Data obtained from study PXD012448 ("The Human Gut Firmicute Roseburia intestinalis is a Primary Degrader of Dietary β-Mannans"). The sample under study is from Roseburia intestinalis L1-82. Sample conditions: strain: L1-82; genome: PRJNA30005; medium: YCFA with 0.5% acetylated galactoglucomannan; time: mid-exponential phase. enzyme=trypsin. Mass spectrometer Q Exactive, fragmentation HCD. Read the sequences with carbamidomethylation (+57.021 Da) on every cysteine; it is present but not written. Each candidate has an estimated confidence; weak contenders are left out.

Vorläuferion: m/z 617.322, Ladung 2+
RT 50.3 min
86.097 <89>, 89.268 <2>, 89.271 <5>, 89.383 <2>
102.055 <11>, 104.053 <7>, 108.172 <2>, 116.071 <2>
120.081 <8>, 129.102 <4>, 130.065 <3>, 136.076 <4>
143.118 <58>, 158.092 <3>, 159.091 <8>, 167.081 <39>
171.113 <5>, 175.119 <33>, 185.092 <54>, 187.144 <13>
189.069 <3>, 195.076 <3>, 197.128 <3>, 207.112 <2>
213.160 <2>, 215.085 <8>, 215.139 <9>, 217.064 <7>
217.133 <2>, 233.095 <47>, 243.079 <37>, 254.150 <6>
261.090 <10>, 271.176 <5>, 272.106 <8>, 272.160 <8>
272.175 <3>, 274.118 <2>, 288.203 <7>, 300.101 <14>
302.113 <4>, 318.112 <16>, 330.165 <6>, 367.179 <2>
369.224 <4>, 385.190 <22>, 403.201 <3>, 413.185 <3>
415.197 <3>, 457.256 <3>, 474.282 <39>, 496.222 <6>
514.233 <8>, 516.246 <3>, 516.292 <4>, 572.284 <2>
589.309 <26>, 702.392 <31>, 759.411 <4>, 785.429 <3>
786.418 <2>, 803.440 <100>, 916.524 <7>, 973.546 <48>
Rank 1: EMGITLDWIR
Confidence: 99%
Modifications: none
Calculated monoisotopic mass: 1232.6223 Da
Explained intensity: 77%
Bonds covered: 8 of 9
Protein: Triosephosphate isomerase (tpiA, C7GDN1)
Protein positions: 135-144
Neutral mass: 1232.629 Da
Order taken from the database: E1-M2
Matched peaks: immonium L/I (86.097) | a1 (102.055) | immonium M (104.053) | int. GI-CO (143.118) | y1-NH3 (158.092) | immonium W (159.091) | int. GI (171.113) | y1 (175.119) | int. IT-CO (187.144) | int. MG (189.069) | int. IT-H2O (197.128) | int. IT (215.139) | a2 (233.095) | b2-H2O (243.079) | int. GIT-H2O (254.150) | b2 (261.090) | y2-NH3 (271.176) | int. GIT (272.160) | int. DW-CO (274.118) | y2 (288.203) | b3-H2O (300.101) | int. DW (302.113) | b3 (318.112) | int. TLD (330.165) | int. MGIT (403.201) | b4-H2O (413.185) | int. LDW (415.197) | y3-NH3 (457.256) | y3 (474.282) | b5-H2O (514.233) | int. TLDW (516.246) | y4-NH3 (572.284) | y4 (589.309) | y5 (702.392) | y6-H2O (785.429) | y6-NH3 (786.418) | y6 (803.440) | y7 (916.524) | y8 (973.546)